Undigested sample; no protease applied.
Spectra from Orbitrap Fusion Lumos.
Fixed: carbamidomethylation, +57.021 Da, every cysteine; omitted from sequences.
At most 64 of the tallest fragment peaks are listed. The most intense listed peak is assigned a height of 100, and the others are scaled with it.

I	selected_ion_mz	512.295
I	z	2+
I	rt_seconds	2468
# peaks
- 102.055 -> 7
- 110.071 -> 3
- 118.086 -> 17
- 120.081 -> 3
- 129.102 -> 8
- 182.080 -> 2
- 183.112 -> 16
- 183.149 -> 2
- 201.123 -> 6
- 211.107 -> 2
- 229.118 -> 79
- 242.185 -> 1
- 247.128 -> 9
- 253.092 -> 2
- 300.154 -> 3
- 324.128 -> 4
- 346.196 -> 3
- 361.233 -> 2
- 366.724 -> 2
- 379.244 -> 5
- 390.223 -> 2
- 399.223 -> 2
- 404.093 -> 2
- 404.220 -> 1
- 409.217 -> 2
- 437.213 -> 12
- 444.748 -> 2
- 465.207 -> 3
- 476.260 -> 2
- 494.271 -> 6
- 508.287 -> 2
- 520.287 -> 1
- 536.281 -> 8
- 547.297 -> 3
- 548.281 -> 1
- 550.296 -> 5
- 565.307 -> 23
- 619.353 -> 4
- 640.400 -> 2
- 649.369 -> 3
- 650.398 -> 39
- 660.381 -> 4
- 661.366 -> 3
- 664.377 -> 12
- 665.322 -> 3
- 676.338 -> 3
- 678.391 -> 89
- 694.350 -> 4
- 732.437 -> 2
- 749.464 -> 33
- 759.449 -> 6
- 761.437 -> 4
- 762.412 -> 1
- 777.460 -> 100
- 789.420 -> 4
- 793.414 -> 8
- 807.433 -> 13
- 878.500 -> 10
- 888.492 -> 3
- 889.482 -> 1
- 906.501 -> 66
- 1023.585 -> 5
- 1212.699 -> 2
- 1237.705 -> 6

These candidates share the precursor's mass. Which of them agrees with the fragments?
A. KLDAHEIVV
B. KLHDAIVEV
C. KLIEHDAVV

Option B. b and y ions that find a matching peak: 7 for A, 10 for B and 5 for C.

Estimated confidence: very strong
Matched peaks:
777.46 b7
678.39 b6
229.12 y2-H2O
906.50 b8
650.40 a6
749.46 a7
565.31 b5
118.09 y1
437.21 internal LHDA
247.13 y2
102.06 Imm-E
759.45 b7-H2O
494.27 b4
1023.59 parent
379.24 b3
660.38 b6-H2O
324.13 internal HDA
110.07 Imm-H
661.37 b6-NH3
300.15 internal DAI
547.30 b5-H2O
888.49 b8-H2O
346.20 y3
253.09 internal HD
361.23 b3-H2O
399.22 internal DAIV
476.26 b4-H2O
444.75 b8-H2O²⁺
242.19 b2
548.28 b5-NH3
889.48 b8-NH3